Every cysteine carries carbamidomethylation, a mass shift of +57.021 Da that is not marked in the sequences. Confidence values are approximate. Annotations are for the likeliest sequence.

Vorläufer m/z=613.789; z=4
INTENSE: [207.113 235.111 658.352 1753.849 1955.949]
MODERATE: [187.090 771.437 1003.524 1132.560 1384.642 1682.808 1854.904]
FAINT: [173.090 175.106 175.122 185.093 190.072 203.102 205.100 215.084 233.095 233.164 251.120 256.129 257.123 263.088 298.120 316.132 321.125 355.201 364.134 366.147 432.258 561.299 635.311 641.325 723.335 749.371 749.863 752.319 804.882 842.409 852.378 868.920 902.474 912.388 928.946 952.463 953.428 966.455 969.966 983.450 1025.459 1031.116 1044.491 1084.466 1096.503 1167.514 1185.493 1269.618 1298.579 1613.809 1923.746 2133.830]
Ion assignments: a_2 (207.113), y_5 (658.352), y_15 (1753.849), b_2 (235.111), y_17 (1955.949), y_14 (1682.808), y_16 (1854.904), y_8 (1003.524), y_11 (1384.642), y_9 (1132.560), y_6 (771.437), b_3 (366.147), internal-MM (263.088), y_10 (1269.618), y_7 (902.474), internal-TT-H2O (185.093), y_3 (432.258), internal-MT-CO (205.100), internal-MT (233.095), y_1 (175.122), internal-TT (203.102), y_4 (561.299), y_12(2+) (749.371), internal-MMT (364.134), y_10(2+) (635.311), internal-MT-H2O (215.084), internal-TT-CO (175.106), y_17-NH3(2+) (969.966), internal-AGQ (257.123), y_5-NH3 (641.325), y_13-NH3(2+) (804.882), y_15-NH3(2+) (868.920), internal-PEK (355.201), b_7-H2O (752.319)
First choice: SFMMTTAGQIDHETMLPEKER (99%)
Modified residues: none
Matched intensity: 87%
Bond coverage: 17 of 20
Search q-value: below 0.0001
Protein: ATP-dependent 6-phosphofructokinase (SMACR_01314, A0A8S8ZWE2)
Position in protein: 434-454
Residues whose order the peaks leave open: S1-F2, G8-Q9, K19-E20

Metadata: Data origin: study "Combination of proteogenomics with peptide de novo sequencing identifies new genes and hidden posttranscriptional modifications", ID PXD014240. This one is from Sordaria macrospora. Sample conditions: strain: R19027 (wild type); genotype: wild type; genome: PRJNA391581; material: mycelium; time: 7 days; medium: BMM liquid medium; method: trypsin digestion, pH 8. Peptides were produced with trypsin as the protease.